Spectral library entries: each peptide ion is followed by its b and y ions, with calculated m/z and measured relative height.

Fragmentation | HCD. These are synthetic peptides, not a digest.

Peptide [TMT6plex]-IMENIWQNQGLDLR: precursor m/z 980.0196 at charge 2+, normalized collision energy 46
	288.20/100.0 y2
	175.12/55.0 y1
	717.38/52.0 b4
	343.25/51.0 b1
	603.34/34.0 b3
	474.29/24.0 b2
	830.46/11.0 b5
	573.34/3.0 y5
	403.23/2.0 y3
	701.39/2.0 y6
	815.44/2.0 y7
	1016.54/2.0 b6
	943.50/1.0 y8
	1129.57/1.0 y9

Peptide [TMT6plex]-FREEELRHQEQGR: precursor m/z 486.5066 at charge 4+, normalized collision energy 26
	512.28/100.0 y8^2+
	460.74/81.2 b5^2+
	590.30/56.2 b12^3+
	377.68/50.0 y6^2+
	576.80/43.8 y9^2+
	528.61/37.5 b10^3+
	397.22/31.2 b7^3+
	705.84/31.2 y11^2+
	360.20/25.0 y3
	396.22/25.0 b4^2+
	595.33/25.0 b7^2+
	267.17/18.8 b2^2+
	442.91/18.8 b8^3+
	571.30/18.8 b11^3+
	617.30/18.8 y5
	641.32/18.8 y10^2+
	754.36/18.8 y6
	175.12/12.5 y1
	331.69/12.5 b3^2+
	489.24/12.5 y4
	309.15/6.2 y5^2+
	470.90/6.2 y11^3+
	485.59/6.2 b9^3+

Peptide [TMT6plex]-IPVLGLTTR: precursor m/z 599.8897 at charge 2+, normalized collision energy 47
	343.25/100.0 b1
	856.53/96.0 y8
	175.12/70.0 y1
	539.38/38.0 b3
	709.48/34.0 b5
	660.40/23.0 y6
	547.32/20.0 y5
	276.17/17.0 y2
	759.47/12.0 y7
	440.31/10.0 b2
	652.46/10.0 b4
	377.21/9.0 y3
	490.30/5.0 y4
	822.57/3.0 b6

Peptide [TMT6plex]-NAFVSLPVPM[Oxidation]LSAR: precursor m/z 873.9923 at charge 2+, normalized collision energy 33
	562.32/100.0 b3
	415.25/91.0 b2
	861.50/81.0 b6
	344.21/75.0 b1
	661.39/74.0 b4
	748.42/64.0 b5
	175.12/34.0 y1
	886.48/34.0 y8
	1057.62/32.0 b8
	690.36/15.0 y6
	1086.60/12.0 y10
	446.27/10.0 y4
	333.19/7.0 y3
	246.16/6.0 y2
	1185.67/6.0 y11
	958.56/5.0 b7
	999.57/5.0 y9
	1332.73/5.0 y12

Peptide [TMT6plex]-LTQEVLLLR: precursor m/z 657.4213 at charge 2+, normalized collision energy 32
	175.12/100.0 y1
	913.56/85.0 b6
	971.59/80.0 y8
	800.47/70.0 b5
	701.40/65.0 b4
	1026.64/65.0 b7
	343.25/60.0 b1
	613.44/35.0 y5
	1139.72/30.0 b8
	444.30/20.0 b2
	870.54/20.0 y7
	572.36/15.0 b3
	288.20/10.0 y2
	742.48/10.0 y6
	401.29/5.0 y3

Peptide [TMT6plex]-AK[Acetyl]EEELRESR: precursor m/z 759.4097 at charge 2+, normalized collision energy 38
	729.40/100.0 b4
	262.15/36.0 y2
	858.44/27.0 b5
	600.36/18.0 b3
	301.21/16.0 b1
	672.35/16.0 b9^2+
	175.12/15.0 y1
	471.31/12.0 b2
	660.38/11.0 y5
	391.19/10.0 y3
	564.32/10.0 b7^2+
	971.52/7.0 b6
	1256.67/7.0 b8
	628.84/6.0 b8^2+
	789.42/5.0 y6
	918.46/5.0 y7
	1127.63/4.0 b7
	609.31/3.0 y9^2+
	1047.51/3.0 y8
	459.74/2.0 y7^2+
	547.29/2.0 y4
	1217.61/2.0 y9
	429.72/1.0 b5^2+
	486.27/1.0 b6^2+

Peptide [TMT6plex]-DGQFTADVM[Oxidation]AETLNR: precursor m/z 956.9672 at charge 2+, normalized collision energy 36
	964.46/100.0 b7
	345.20/63.0 b1
	530.28/59.0 b3
	503.29/45.0 y4
	175.12/40.0 y1
	677.35/33.0 b4
	778.39/26.0 b5
	1063.53/25.0 b8
	402.22/22.0 b2
	849.43/19.0 b6
	703.37/18.0 y6
	949.48/17.0 y8
	1064.50/9.0 y9
	289.16/7.0 y2
	632.34/7.0 y5
	532.76/3.0 y9^2+

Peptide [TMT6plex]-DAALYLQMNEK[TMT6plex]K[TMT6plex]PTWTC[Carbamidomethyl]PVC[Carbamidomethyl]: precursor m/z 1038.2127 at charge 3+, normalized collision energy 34
	375.17/100.0 y3
	600.36/95.0 b4
	487.27/82.0 b3
	763.42/76.0 b5
	345.20/74.0 b1
	179.05/73.0 y1
	416.23/44.0 b2
	876.50/38.0 b6
	1047.11/37.0 b12^2+
	535.20/34.0 y4
	278.12/27.0 y2
	868.48/25.0 b11^2+
	1004.56/22.0 b7
	867.98/11.0 y10^2+
	1146.16/11.0 b14^2+
	1020.43/9.0 y8
	1378.69/8.0 b10
	1135.60/7.0 b8
	1249.64/7.0 b9
	932.50/5.0 y11^2+
	1239.20/5.0 b15^2+
	1289.72/5.0 b16^2+
	1369.73/5.0 b17^2+
	1377.69/5.0 y9
	989.52/4.0 y12^2+
	1055.04/3.0 y13^2+
	636.25/2.0 y5